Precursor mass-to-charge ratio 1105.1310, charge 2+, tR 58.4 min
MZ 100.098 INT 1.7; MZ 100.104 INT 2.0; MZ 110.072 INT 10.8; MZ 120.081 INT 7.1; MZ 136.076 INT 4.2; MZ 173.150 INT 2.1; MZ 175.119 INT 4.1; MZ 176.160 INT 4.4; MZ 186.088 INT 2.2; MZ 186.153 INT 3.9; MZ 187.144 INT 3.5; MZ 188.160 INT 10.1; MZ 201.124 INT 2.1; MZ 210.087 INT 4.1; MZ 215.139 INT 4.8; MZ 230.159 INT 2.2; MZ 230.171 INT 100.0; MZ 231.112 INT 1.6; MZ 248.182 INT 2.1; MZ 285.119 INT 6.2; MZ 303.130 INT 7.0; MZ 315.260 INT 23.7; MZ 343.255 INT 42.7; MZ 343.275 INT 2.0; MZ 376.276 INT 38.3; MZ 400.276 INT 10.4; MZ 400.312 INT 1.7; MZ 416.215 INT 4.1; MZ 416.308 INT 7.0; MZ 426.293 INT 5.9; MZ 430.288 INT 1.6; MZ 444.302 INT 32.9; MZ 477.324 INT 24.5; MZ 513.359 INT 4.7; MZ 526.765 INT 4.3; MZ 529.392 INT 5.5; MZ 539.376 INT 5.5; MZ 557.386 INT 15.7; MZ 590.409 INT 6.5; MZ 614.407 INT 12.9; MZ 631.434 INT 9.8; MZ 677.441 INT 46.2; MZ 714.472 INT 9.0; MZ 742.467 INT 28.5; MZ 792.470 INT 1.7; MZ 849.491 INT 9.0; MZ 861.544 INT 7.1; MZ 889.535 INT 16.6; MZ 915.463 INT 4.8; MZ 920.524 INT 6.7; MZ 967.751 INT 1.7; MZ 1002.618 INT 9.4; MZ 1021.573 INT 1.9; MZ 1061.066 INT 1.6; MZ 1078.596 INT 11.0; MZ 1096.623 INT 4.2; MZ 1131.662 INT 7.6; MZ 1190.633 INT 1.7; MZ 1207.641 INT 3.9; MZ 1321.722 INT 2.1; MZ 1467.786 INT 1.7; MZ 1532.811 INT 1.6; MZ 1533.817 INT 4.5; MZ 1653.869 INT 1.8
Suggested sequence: [TMT6plex]-LTLGQFLEGTAGDSLTK[TMT6plex], secure, 99%
Molecular formula: C93[13C]8H167N21[15N]2O31
Calculated monoisotopic mass: 2208.2407 Da
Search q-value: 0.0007
Measured neutral mass: 2208.247 Da
Order not shown by the fragments: none
Ions assigned:
MZ 100.098 INT 1.7 <?>; MZ 100.104 INT 2.0 <?>; MZ 110.072 INT 10.8 <?>; MZ 120.081 INT 7.1 <imm(F)>; MZ 136.076 INT 4.2 <?>; MZ 173.150 INT 2.1 <?>; MZ 175.119 INT 4.1 <?>; MZ 176.160 INT 4.4 <?>; MZ 186.088 INT 2.2 <int. GQ>; MZ 186.153 INT 3.9 <?>; MZ 187.144 INT 3.5 <int. TL-CO>; MZ 188.160 INT 10.1 <?>; MZ 201.124 INT 2.1 <int. SL>; MZ 210.087 INT 4.1 <?>; MZ 215.139 INT 4.8 <int. TL>; MZ 230.159 INT 2.2 <?>; MZ 230.171 INT 100.0 <whole tag>; MZ 231.112 INT 1.6 <?>; MZ 248.182 INT 2.1 <?>; MZ 285.119 INT 6.2 <?>; MZ 303.130 INT 7.0 <?>; MZ 315.260 INT 23.7 <a1>; MZ 343.255 INT 42.7 <b1>; MZ 343.275 INT 2.0 <?>; MZ 376.276 INT 38.3 <y1>; MZ 400.276 INT 10.4 <?>; MZ 400.312 INT 1.7 <?>; MZ 416.215 INT 4.1 <?>; MZ 416.308 INT 7.0 <a2>; MZ 426.293 INT 5.9 <b2-H2O>; MZ 430.288 INT 1.6 <?>; MZ 444.302 INT 32.9 <b2>; MZ 477.324 INT 24.5 <y2>; MZ 513.359 INT 4.7 <?>; MZ 526.765 INT 4.3 <?>; MZ 529.392 INT 5.5 <a3>; MZ 539.376 INT 5.5 <b3-H2O>; MZ 557.386 INT 15.7 <b3>; MZ 590.409 INT 6.5 <y3>; MZ 614.407 INT 12.9 <b4>; MZ 631.434 INT 9.8 <?>; MZ 677.441 INT 46.2 <y4>; MZ 714.472 INT 9.0 <a5>; MZ 742.467 INT 28.5 <b5>; MZ 792.470 INT 1.7 <y5>; MZ 849.491 INT 9.0 <y6>; MZ 861.544 INT 7.1 <a6>; MZ 889.535 INT 16.6 <b6>; MZ 915.463 INT 4.8 <?>; MZ 920.524 INT 6.7 <y7>; MZ 967.751 INT 1.7 <?>; MZ 1002.618 INT 9.4 <b7>; MZ 1021.573 INT 1.9 <y8>; MZ 1061.066 INT 1.6 <?>; MZ 1078.596 INT 11.0 <y9>; MZ 1096.623 INT 4.2 <precursor-NH3²⁺>; MZ 1131.662 INT 7.6 <b8>; MZ 1190.633 INT 1.7 <?>; MZ 1207.641 INT 3.9 <y10>; MZ 1321.722 INT 2.1 <?>; MZ 1467.786 INT 1.7 <y12>; MZ 1532.811 INT 1.6 <b13>; MZ 1533.817 INT 4.5 <?>; MZ 1653.869 INT 1.8 <?>

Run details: The sample under study is from Mus musculus. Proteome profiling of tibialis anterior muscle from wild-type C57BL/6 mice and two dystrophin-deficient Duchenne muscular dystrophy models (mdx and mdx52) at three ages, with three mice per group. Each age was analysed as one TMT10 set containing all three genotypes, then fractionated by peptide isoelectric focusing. Sample conditions: strain: C57BL/6 background; material: tibialis anterior muscle; health: mixed: healthy and Duchenne muscular dystrophy models; multiplexed genotypes: wild type, mdx, mdx52 (3 mice each); fraction: IEF fraction 40. Enzymatic digestion was performed using trypsin. Data were collected with HCD fragmentation on Q Exactive.